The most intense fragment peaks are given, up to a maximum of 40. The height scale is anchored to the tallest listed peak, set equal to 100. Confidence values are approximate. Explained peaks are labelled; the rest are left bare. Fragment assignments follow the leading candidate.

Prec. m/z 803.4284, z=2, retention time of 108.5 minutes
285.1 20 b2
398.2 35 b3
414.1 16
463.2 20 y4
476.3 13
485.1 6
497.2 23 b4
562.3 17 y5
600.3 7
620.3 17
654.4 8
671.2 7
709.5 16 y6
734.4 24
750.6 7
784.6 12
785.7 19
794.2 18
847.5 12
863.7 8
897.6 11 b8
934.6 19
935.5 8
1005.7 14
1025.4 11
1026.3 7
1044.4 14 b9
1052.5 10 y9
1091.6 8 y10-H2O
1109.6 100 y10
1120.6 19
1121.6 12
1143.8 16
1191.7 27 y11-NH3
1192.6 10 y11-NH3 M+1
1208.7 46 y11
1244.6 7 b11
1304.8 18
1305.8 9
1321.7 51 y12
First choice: [Carbamidomethyl]-VQLVGDDLFVTNTK
Estimated confidence: fair, 70%
Alternatives: n/a
Measured neutral mass: 1604.842 Da

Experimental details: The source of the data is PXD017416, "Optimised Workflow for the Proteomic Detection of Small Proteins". This sample is of Bacillus subtilis subsp. subtilis str. 168 origin. Sample conditions: strain: 168 trp+; material: cells; extract: trypsin digest; method: LTQ Orbitrap Elite, CID. The protein sample was treated with trypsin for digestion. Precursors were fragmented using CID. Low-resolution MS/MS; allow 0.5 m/z on fragment masses.